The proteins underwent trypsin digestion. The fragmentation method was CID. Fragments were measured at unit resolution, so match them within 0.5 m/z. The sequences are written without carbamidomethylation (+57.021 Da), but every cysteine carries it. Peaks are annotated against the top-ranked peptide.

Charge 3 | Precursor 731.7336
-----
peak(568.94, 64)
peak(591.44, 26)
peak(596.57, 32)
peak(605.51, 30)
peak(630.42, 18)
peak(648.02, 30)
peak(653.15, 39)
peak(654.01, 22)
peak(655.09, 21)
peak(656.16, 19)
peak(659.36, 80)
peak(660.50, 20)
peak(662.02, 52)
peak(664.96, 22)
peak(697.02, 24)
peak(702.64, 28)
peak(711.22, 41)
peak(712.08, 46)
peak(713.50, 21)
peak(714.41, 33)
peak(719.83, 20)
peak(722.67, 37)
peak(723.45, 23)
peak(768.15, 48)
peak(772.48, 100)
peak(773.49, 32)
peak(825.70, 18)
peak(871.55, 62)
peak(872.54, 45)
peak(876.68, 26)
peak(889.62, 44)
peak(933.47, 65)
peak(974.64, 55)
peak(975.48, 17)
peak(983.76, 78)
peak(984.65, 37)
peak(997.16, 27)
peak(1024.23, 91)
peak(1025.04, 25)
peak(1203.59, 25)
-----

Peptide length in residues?
Peptide length = 19 residues.

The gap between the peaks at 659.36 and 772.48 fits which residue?
The step is 113.12; leucine or isoleucine (L/I) has residue mass 113.08 and matches it.

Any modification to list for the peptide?
Yes. Present: oxidation on M5.

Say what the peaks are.
y7 at 772.48; b18 2+ at 1024.23; y6 at 659.36; y17 2+ at 983.76; y16 2+ at 933.47; y8 at 871.55; b17 2+ at 974.64; b11 2+ at 662.02; b13 2+ at 768.15; b15 2+ at 889.62; b12 2+ at 711.22; y7 isotope at 773.49; b10 2+ at 605.51; b12-H2O 2+ at 702.64; y15 2+ at 876.68; y6 isotope at 660.50; b14 2+ at 825.70

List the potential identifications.
LNTIM(+15.99)DYDKVLVLDQGLVK, probability 0.99

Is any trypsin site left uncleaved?
1, after K9.

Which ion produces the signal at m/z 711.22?
m/z 711.22 = b12 2+; the first 12 residues (LNTIMDYDKVLV), charge 2+.

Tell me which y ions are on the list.
y6, y7, y8, y15, y16 and y17.

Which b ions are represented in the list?
b10, b11, b12, b13, b14, b15, b17 and b18.